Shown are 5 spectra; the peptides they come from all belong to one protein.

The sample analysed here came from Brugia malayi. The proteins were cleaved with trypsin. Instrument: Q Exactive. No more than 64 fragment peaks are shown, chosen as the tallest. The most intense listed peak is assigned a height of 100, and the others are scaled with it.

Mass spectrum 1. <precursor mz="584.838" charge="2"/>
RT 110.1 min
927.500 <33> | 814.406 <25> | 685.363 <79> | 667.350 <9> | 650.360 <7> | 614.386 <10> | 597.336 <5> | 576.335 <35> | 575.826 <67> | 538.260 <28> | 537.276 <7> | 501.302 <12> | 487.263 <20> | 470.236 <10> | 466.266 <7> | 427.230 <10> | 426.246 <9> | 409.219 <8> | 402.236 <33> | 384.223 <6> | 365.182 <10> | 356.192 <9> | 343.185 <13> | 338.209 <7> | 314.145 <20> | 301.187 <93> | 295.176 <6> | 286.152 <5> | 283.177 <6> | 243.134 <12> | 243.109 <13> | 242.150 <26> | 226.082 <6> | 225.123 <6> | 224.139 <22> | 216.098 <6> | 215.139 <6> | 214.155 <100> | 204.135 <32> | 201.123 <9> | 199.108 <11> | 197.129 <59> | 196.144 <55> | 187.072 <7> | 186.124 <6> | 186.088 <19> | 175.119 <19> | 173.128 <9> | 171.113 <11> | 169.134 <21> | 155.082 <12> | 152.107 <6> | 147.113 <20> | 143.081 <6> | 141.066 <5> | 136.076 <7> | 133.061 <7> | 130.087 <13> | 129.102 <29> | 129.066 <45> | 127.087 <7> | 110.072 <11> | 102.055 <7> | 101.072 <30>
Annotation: 147.113 -> y1, 204.135 -> y2, 301.187 -> y3, 402.236 -> y4, 501.302 -> y5, 614.386 -> y6, 242.150 -> b2, 427.230 -> b4, 129.102 -> y1-H2O, 130.087 -> y1-NH3, 186.124 -> y2-H2O, 283.177 -> y3-H2O, 384.223 -> y4-H2O, 224.139 -> b2-H2O, 225.123 -> b2-NH3, 295.176 -> b3-H2O, 409.219 -> b4-H2O, 537.276 -> b5-H2O, 538.260 -> b5-NH3, 650.360 -> b6-H2O, 101.072 -> a1, 214.155 -> a2, 127.087 -> internal PG-CO, 155.082 -> internal PG, 171.113 -> internal TP-CO, 173.128 -> internal VT-CO, 186.088 -> internal AN, 199.108 -> internal TP, 201.123 -> internal VT, 243.109 -> internal NQ, 314.145 -> internal ANQ, 356.192 -> internal NQI
Best candidate: QIANQIVTPGK - secure

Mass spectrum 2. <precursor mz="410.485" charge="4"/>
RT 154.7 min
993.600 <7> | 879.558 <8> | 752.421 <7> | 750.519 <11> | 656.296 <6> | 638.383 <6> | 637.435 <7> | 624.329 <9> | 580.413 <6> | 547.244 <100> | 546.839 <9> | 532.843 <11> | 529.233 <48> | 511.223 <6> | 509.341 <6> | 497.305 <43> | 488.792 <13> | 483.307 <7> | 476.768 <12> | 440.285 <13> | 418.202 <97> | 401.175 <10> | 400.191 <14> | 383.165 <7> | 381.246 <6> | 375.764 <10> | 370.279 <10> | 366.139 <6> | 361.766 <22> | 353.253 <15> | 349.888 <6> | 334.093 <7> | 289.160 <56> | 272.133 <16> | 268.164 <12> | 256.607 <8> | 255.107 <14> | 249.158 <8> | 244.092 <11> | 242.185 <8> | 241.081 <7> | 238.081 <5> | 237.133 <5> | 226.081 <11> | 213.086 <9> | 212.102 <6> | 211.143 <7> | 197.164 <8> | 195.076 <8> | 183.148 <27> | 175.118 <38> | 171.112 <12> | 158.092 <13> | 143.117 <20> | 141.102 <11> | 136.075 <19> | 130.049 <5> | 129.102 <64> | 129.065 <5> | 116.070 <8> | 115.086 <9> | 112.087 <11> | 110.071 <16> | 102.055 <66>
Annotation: 175.118 -> y1, 289.160 -> y2, 418.202 -> y3, 547.244 -> y4, 242.185 -> b2, 370.279 -> b3, 580.413 -> b5, 637.435 -> b6, 750.519 -> b7, 375.764 -> b7++, 879.558 -> b8, 440.285 -> b8++, 993.600 -> b9, 497.305 -> b9++, 546.839 -> b10++, 158.092 -> y1-NH3, 272.133 -> y2-NH3, 400.191 -> y3-H2O, 401.175 -> y3-NH3, 529.233 -> y4-H2O, 353.253 -> b3-NH3, 488.792 -> b9-NH3++, 143.117 -> internal IG-CO, 171.112 -> internal IG, 183.148 -> internal PI-CO, 211.143 -> internal PI, 226.081 -> internal EN-H2O, 244.092 -> internal EN, 268.164 -> internal PIG, 381.246 -> internal PIGL, 624.329 -> internal PIGLEN, 102.055 -> imm. E, 112.087 -> imm. R-NH3
Best candidate: KLKPIGLENVEENR - secure

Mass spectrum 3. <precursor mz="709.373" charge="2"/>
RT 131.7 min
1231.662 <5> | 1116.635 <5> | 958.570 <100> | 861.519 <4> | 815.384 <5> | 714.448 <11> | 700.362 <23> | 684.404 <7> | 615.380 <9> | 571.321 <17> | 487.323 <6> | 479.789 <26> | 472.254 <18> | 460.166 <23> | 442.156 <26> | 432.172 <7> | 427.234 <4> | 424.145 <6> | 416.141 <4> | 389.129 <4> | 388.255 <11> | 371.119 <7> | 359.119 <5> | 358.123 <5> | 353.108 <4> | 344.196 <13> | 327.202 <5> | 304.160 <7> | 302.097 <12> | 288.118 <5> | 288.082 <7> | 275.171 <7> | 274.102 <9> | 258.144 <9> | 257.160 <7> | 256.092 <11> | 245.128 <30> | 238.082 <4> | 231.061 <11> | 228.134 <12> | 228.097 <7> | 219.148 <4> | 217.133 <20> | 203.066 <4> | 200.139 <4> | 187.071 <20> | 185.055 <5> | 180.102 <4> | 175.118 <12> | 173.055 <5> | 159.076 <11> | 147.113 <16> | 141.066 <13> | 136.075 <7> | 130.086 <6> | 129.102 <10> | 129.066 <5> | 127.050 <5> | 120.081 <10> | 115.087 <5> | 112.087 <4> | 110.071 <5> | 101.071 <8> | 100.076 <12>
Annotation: 147.113 -> y1, 275.171 -> y2, 388.255 -> y3, 487.323 -> y4, 615.380 -> y5, 714.448 -> y6, 861.519 -> y7, 958.570 -> y8, 479.789 -> y8++, 1116.635 -> y10, 1231.662 -> y11, 187.071 -> b2, 302.097 -> b3, 359.119 -> b4, 460.166 -> b5, 129.102 -> y1-H2O, 130.086 -> y1-NH3, 257.160 -> y2-H2O, 258.144 -> y2-NH3, 442.156 -> b5-H2O, 159.076 -> a2, 274.102 -> a3, 432.172 -> a5, 700.362 -> p-H2O++, 173.055 -> internal DG, 200.139 -> internal VQ-CO, 203.066 -> internal DD-CO, 217.133 -> internal PF-CO, 228.134 -> internal VQ, 231.061 -> internal DD, 245.128 -> internal PF, 288.082 -> internal DDG, 327.202 -> internal VQV, 344.196 -> internal PFV, 389.129 -> internal DDGT, 472.254 -> internal PFVQ, 571.321 -> internal PFVQV, 684.404 -> internal PFVQVL, 101.071 -> imm. Q, 120.081 -> imm. F
Best candidate: ADDGTPFVQVLQK - secure

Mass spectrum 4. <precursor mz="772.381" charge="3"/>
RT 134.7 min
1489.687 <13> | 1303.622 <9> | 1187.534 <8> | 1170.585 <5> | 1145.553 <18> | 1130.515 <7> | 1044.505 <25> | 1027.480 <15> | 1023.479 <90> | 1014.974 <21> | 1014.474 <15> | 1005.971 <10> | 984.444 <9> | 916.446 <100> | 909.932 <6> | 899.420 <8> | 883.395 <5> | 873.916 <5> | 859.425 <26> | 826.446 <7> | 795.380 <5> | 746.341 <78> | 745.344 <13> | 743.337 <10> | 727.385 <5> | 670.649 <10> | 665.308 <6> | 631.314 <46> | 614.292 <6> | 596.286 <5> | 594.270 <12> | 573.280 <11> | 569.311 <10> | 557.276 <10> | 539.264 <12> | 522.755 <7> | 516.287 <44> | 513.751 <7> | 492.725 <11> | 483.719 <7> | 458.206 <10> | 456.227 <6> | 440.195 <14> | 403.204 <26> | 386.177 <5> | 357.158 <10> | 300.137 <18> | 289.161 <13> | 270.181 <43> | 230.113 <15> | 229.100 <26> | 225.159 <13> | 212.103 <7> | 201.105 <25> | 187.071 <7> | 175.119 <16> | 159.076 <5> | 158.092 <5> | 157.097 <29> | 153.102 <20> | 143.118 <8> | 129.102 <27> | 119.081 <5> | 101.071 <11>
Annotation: 175.119 -> y1, 289.161 -> y2, 403.204 -> y3, 516.287 -> y4, 631.314 -> y5, 746.341 -> y6, 859.425 -> y7, 916.446 -> y8, 1044.505 -> y9, 522.755 -> y9++, 1145.553 -> y10, 573.280 -> y10++, 1303.622 -> y12, 1489.687 -> y14, 745.344 -> y14++, 873.916 -> y17++, 1023.479 -> y20++, 157.097 -> b2, 270.181 -> b3, 569.311 -> b6, 727.385 -> b8, 826.446 -> b9, 1170.585 -> b13, 158.092 -> y1-NH3, 386.177 -> y3-NH3, 614.292 -> y5-NH3, 899.420 -> y8-NH3, 1027.480 -> y9-NH3, 513.751 -> y9-H2O++, 1014.474 -> y20-H2O++, 1014.974 -> y20-NH3++, 129.102 -> a2, 159.076 -> internal GT, 187.071 -> internal GE, 201.105 -> internal PM-CO, 212.103 -> internal TQ-H2O, 229.100 -> internal PM, 230.113 -> internal TQ, 300.137 -> internal PMA, 357.158 -> internal PMAG, 458.206 -> internal PMAGT, 557.276 -> internal PMAGTV, 101.071 -> imm. Q
Best candidate: GVIPMAGTVGEGTTQGLDDLNNR - secure

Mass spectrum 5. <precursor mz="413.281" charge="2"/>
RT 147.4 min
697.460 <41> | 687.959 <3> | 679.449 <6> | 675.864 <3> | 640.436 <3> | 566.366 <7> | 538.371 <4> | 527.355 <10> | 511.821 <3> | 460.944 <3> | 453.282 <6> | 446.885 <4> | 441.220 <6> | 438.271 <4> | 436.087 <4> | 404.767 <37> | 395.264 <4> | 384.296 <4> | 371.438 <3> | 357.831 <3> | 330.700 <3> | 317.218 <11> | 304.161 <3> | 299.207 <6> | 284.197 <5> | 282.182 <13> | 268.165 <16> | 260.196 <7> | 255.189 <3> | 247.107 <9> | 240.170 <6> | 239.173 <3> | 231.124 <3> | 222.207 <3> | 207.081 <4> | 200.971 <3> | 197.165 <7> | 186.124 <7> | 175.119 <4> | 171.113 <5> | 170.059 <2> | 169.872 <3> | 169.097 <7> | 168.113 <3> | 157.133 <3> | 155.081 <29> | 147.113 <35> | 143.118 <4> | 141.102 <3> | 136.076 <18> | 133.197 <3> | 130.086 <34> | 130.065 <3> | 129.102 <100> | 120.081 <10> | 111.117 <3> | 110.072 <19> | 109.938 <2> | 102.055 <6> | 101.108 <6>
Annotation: 147.113 -> y1, 260.196 -> y2, 317.218 -> y3, 527.355 -> y5, 640.436 -> y6, 697.460 -> y7, 186.124 -> b2, 299.207 -> b3, 566.366 -> b6, 679.449 -> b7, 129.102 -> y1-H2O, 130.086 -> y1-NH3, 168.113 -> b2-H2O, 169.097 -> b2-NH3, 282.182 -> b3-NH3, 395.264 -> b4-NH3, 101.108 -> a1, 538.371 -> a6, 404.767 -> p-NH3++, 143.118 -> internal GI-CO, 155.081 -> internal PG, 171.113 -> internal GI, 268.165 -> internal LPG, 284.197 -> internal GIL
Best candidate: KGILPGIK - secure

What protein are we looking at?
Fructose-bisphosphate aldolase (bma-aldo-1, A0A0H5S7G0).

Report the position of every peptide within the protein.
QIANQIVTPGK (18-28), KLKPIGLENVEENR (43-56), ADDGTPFVQVLQK (88-100), KGILPGIK (101-108), GVIPMAGTVGEGTTQGLDDLNNR (112-134).

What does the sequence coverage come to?
Coverage 19% (69/363 residues).